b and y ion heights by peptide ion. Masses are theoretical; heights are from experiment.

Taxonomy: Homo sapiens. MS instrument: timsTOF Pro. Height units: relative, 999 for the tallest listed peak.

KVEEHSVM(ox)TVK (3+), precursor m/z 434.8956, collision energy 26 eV
246.181 <489> [y(2)]
347.229 <999> [y(3)]
357.213 <77> [b(3)]
405.211 <517> [b(7)^2+]
409.215 <503> [y(7)^2+]
473.737 <433> [y(8)^2+]
478.729 <671> [b(8)^2+]
486.256 <238> [b(4)]
529.253 <489> [b(9)^2+]
538.258 <196> [y(9)^2+]
578.787 <363> [b(10)^2+]
587.792 <293> [y(10)^2+]
623.315 <77> [b(5)]
680.365 <552> [y(6)]
710.347 <307> [b(6)]
946.466 <314> [y(8)]
956.451 <447> [b(8)]
1057.498 <293> [b(9)]

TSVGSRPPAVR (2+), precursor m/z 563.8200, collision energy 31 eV
345.177 <443> [b(4)]
345.224 <411> [y(3)]
432.209 <475> [b(5)]
442.277 <548> [y(4)]
539.330 <999> [y(5)]
588.310 <830> [b(6)]
695.431 <500> [y(6)]
839.485 <362> [y(8)]
853.453 <322> [b(9)]
938.553 <370> [y(9)]
952.521 <467> [b(10)]

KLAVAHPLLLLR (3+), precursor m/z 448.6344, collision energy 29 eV
288.203 <114> [y(2)]
362.758 <216> [y(6)^2+]
401.287 <228> [y(3)]
412.292 <100> [b(4)]
415.766 <183> [b(8)^2+]
431.287 <250> [y(7)^2+]
466.806 <162> [y(8)^2+]
483.329 <138> [b(5)]
514.371 <419> [y(4)]
516.340 <131> [y(9)^2+]
551.858 <159> [y(10)^2+]
620.388 <90> [b(6)]
627.455 <538> [y(5)]
724.508 <999> [y(6)]
861.567 <202> [y(7)]
932.604 <171> [y(8)]
943.609 <86> [b(9)]
1031.672 <97> [y(9)]

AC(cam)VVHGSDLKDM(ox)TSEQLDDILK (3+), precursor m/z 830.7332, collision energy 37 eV
232.075 <516> [b(2)]
260.197 <917> [y(2)]
331.143 <917> [b(3)]
373.281 <418> [y(3)]
430.212 <606> [b(4)]
470.221 <573> [b(9)^2+]
488.308 <753> [y(4)]
534.269 <197> [b(10)^2+]
567.271 <303> [b(5)]
591.782 <557> [b(11)^2+]
603.335 <295> [y(5)]
624.292 <385> [b(6)]
665.300 <557> [b(12)^2+]
711.324 <761> [b(7)]
716.419 <549> [y(6)]
759.340 <360> [b(14)^2+]
776.382 <655> [y(13)^2+]
826.351 <524> [b(8)]
832.924 <180> [y(14)^2+]
844.477 <393> [y(7)]
887.890 <516> [b(16)^2+]
890.438 <549> [y(15)^2+]
933.954 <598> [y(16)^2+]
939.435 <188> [b(9)]
944.432 <720> [b(17)^2+]
962.464 <491> [y(17)^2+]
973.520 <295> [y(8)]
1001.946 <426> [b(18)^2+]
1030.994 <999> [y(18)^2+]
1059.459 <385> [b(19)^2+]
1060.552 <369> [y(9)]
1080.528 <328> [y(19)^2+]
1116.001 <941> [b(20)^2+]
1161.600 <188> [y(10)]
1172.543 <262> [b(21)^2+]
1182.557 <90> [b(11)]
1308.635 <213> [y(11)]
1423.662 <254> [y(12)]
1551.757 <90> [y(13)]